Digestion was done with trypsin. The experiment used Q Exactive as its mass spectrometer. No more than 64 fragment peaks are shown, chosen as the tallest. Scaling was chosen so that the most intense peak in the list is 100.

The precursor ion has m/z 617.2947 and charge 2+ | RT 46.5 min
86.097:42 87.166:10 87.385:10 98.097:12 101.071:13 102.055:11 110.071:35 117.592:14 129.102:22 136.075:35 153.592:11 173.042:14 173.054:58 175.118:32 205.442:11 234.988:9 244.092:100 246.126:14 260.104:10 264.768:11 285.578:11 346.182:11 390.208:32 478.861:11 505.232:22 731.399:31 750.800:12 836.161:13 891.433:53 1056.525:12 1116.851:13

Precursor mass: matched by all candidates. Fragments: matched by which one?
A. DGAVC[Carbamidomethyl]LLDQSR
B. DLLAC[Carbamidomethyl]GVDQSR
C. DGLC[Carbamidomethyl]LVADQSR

It is A, DGAVC[Carbamidomethyl]LLDQSR. Matches (b and y ions) = 7 for A, 3 for B and 4 for C.

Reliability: 0.99
Marked peaks: 244.09 is b3; 173.05 is b2; 891.43 is y7; 86.10 is immonium L/I; 175.12 is y1; 390.21 is y3; 731.40 is y6; 505.23 is y4; 101.07 is immonium Q; 260.10 is internal-VC[Carbamidomethyl]